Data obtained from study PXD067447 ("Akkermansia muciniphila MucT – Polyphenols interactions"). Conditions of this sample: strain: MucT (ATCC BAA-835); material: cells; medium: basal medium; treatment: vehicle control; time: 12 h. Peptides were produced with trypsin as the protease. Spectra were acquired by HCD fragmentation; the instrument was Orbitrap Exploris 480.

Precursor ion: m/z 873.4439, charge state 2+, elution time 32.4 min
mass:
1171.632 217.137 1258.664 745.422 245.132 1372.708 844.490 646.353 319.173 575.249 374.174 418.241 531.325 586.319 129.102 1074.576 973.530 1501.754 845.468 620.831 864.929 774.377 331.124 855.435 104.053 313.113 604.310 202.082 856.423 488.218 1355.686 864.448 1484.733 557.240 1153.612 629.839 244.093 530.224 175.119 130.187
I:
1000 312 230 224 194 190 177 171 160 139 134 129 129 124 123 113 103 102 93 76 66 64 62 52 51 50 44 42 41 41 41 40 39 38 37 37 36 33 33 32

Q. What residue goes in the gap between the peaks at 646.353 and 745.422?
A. With a residue mass of 99.068, valine (V) matches the gap of 99.069.

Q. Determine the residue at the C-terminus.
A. Residue: arginine (R).

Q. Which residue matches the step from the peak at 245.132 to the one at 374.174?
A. The gap amounts to 129.042; the matching residue is glutamate (E) at residue mass 129.043.

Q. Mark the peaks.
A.
175.119,y1
319.173,y3
418.241,y4
531.325,y5
646.353,y6
745.422,y7
844.490,y8
973.530,y9
1074.576,y10
1171.632,y11
586.319,y11++
1258.664,y12
629.839,y12++
1372.708,y13
1501.754,y14
245.132,b2
374.174,b3
488.218,b4
575.249,b5
1484.733,b14
1153.612,y11-H2O
620.831,y12-H2O++
1355.686,y13-NH3
557.240,b5-H2O
217.137,a2
864.929,prec-NH3++
202.082,NS internal
244.093,EN internal
313.113,ENS-H2O internal
331.124,ENS internal
104.053,immonium M

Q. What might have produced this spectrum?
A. MLENSPTEVVDIVGSR (prob. 0.99)

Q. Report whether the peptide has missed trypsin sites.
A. It has none.